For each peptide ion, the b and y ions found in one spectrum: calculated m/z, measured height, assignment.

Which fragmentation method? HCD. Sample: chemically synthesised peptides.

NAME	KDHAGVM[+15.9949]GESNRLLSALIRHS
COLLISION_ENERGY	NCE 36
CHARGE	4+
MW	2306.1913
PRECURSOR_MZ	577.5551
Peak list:
106.050 | 41 "y1"
243.109 | 85 "y2"
244.129 | 12 "b2"
255.127 | 9 "b5^2+"
256.651 | 6 "y4^2+"
304.661 | 15 "b6^2+"
313.193 | 12 "y5^2+"
348.711 | 12 "y6^2+"
378.179 | 18 "b7^2+"
381.188 | 15 "b3"
392.227 | 12 "y7^2+"
399.210 | 21 "y3"
406.690 | 6 "b8^2+"
433.535 | 12 "b12^3+"
452.225 | 24 "b4"
471.230 | 12 "b13^3+"
508.924 | 3 "b14^3+"
509.247 | 24 "b5"
512.294 | 41 "y4"
518.290 | 6 "y14^3+"
537.935 | 3 "b15^3+"
567.302 | 12 "y15^3+"
599.309 | 6 "b17^3+"
608.315 | 32 "b6"
619.332 | 6 "y17^3+"
625.378 | 32 "y5"
640.383 | 12 "y11^2+"
643.011 | 6 "y18^3+"
649.799 | 6 "b12^2+"
683.899 | 53 "y12^2+"
688.697 | 6 "y19^3+"
689.037 | 12 "b19^3+"
696.415 | 15 "y6"
727.039 | 12 "y20^3+"
748.421 | 18 "y13^2+"
762.883 | 6 "b14^2+"
776.931 | 100 "y14^2+"
783.447 | 29 "y7"
806.399 | 3 "b15^2+"
841.918 | 9 "b16^2+"
850.449 | 18 "y15^2+"
896.531 | 6 "y8"
928.494 | 6 "y17^2+"
//

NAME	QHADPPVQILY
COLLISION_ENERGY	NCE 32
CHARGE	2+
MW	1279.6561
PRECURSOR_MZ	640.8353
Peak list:
182.081 | 12 "y1"
266.125 | 3 "b2"
275.124 | 4 "b5^2+"
295.165 | 27 "y2"
323.651 | 53 "b6^2+"
337.162 | 2 "b3"
373.185 | 24 "b7^2+"
437.214 | 48 "b8^2+"
452.189 | 12 "b4"
493.756 | 12 "b9^2+"
549.242 | 23 "b5"
745.363 | 50 "b7"
829.482 | 3 "y7"
873.421 | 100 "b8"
986.505 | 31 "b9"
//

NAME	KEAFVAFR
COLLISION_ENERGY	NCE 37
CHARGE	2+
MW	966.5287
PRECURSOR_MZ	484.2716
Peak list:
175.119 | 42 "y1"
258.145 | 8 "b2"
322.187 | 9 "y2"
329.182 | 4 "b3"
393.224 | 21 "y3"
420.224 | 1 "y7^2+"
476.250 | 3 "b4"
492.293 | 27 "y4"
639.361 | 33 "y5"
710.398 | 100 "y6"
839.441 | 72 "y7"
//